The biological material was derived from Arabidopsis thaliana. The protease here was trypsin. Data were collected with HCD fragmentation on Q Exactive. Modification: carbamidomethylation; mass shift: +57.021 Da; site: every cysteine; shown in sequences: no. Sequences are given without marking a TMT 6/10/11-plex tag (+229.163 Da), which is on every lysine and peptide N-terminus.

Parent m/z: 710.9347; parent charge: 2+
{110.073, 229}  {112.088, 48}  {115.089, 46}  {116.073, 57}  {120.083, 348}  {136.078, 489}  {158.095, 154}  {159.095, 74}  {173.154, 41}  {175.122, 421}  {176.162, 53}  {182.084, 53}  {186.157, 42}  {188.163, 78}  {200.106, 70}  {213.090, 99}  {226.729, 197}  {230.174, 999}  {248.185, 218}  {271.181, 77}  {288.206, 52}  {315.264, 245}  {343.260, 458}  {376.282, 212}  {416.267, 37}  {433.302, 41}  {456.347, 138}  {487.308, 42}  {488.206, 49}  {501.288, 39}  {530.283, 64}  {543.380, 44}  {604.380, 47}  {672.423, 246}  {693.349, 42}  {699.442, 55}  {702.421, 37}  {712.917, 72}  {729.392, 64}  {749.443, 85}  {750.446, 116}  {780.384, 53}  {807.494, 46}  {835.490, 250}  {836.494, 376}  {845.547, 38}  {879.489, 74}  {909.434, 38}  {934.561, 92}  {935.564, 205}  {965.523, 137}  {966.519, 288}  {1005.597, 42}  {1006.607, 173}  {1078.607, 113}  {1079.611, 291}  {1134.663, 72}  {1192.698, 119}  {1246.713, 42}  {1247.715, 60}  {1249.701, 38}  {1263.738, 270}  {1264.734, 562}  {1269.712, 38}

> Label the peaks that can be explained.
175.122 y1 +R; 288.206 y2 +L; 416.267 y3 +Q; 487.308 y4 +A; 749.443 y6 +YV; 965.523 y8 +SE; 1078.607 y9 +I; 343.260 b1 +L; 456.347 b2 +I; 543.380 b3 +S; 672.423 b4 +E; 835.490 b5 +Y; 934.561 b6 +V; 1005.597 b7 +A; 158.095 y1-NH3; 271.181 y2-NH3; 315.264 a1; 807.494 a5; 702.421 precursor-NH3++; 112.088 immonium R-NH3; 136.078 immonium Y; 230.174 whole tag

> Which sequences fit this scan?
LISEYVAQLR
Estimated probability: 99%

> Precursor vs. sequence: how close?
Compared with the calculated m/z (710.9217), the error amounts to +18.3 ppm.